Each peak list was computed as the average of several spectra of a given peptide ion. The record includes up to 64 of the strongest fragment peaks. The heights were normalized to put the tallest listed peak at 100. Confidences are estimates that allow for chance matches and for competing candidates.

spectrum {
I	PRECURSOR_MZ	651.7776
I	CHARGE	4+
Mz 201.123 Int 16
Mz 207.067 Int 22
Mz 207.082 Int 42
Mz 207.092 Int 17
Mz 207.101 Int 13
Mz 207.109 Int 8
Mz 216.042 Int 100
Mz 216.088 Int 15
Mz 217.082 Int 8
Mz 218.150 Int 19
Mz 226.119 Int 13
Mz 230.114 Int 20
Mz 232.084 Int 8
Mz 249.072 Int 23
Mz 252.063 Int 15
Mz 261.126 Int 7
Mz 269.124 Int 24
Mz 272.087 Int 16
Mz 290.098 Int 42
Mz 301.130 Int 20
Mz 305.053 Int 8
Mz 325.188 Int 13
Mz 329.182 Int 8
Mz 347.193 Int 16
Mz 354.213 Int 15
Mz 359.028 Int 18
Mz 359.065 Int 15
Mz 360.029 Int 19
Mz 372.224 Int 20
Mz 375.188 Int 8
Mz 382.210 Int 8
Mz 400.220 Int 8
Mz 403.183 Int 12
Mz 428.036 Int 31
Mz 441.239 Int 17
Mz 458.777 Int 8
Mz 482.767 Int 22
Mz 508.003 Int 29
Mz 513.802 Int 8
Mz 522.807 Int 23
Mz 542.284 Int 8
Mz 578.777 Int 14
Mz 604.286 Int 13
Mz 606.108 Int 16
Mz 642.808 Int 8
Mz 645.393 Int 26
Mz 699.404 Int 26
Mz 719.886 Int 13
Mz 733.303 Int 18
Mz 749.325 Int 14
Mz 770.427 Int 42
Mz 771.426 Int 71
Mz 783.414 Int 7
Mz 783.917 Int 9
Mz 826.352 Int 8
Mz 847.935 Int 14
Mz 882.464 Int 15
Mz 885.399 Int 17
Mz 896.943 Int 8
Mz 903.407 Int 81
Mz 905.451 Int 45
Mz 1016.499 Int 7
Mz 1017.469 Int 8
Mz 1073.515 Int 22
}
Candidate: RFHTLSGGKPQVEGAEDY(+79.97)TDSDD (0.40); alternatively RFHTLSGGKPQVEGAEDYTDS(+79.97)DD (0.30); alternatively RFHTLSGGKPQVEGAEDYT(+79.97)DSDD (0.20)
Same sequence; the site is what is uncertain.
Protein match: Macrodomain Ori protein (maoP, P0ADN2) | Taxon: Escherichia coli
Ion assignments (top candidate):
imm(Y(ph)) 216.042
y2 249.072
b7^2 400.220
b3 441.239
b4 542.284
b15^2 783.414
b15^2 13C 783.917
b16^2 847.935
b17-17^2 896.943
b17^2 905.451

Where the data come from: Material from Escherichia coli was analysed. Fragmentation method: HCD.